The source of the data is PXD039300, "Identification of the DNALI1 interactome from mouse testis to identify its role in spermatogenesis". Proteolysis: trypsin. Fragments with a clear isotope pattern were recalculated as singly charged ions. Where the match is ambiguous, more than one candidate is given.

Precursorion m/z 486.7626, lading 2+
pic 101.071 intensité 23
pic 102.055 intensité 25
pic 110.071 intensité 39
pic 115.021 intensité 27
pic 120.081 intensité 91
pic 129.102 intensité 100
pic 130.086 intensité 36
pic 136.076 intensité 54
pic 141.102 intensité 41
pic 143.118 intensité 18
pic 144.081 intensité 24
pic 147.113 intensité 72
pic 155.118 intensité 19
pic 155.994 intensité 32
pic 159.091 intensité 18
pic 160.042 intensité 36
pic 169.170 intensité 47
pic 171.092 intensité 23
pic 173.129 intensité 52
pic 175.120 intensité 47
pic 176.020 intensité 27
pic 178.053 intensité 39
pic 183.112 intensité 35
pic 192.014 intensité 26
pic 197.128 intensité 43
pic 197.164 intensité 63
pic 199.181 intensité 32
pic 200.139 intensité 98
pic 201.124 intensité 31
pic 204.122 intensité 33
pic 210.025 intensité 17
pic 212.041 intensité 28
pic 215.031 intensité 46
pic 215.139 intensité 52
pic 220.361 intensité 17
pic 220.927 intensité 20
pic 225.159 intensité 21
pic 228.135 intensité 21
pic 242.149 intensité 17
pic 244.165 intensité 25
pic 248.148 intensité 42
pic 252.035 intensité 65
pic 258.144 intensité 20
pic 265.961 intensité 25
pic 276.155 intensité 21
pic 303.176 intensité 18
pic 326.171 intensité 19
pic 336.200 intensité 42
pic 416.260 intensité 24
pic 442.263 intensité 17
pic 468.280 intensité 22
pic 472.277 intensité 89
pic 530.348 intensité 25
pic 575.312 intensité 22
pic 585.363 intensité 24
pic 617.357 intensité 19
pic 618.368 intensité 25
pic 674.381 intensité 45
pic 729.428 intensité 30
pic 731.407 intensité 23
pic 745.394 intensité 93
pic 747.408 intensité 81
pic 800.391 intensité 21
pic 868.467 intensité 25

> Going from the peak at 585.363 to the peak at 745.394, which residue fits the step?
For a gap of 160.031, the match is cysteine (C) with carbamidomethylation, with residue mass 160.031.

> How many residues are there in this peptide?
8 residues long.

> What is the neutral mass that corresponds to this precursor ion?
Using (m/z − 1.00728) × 2, the mass is 971.511 Da.

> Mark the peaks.
147.113,y1
276.155,y2
472.277,y4
585.363,y5
745.394,y6
228.135,b2
129.102,y1-H2O
130.086,y1-NH3
258.144,y2-H2O
200.139,a2
326.171,int. PVE
102.055,imm. E

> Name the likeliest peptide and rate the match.
- NLC(cam)LPVEK: secure, 99%

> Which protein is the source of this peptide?
Ropporin-1-like protein (Ropn1l, Q9EQ00), residues 103 to 110.

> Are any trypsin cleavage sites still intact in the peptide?
Missed cleavages: none.

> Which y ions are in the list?
y1, y2, y4, y5 and y6.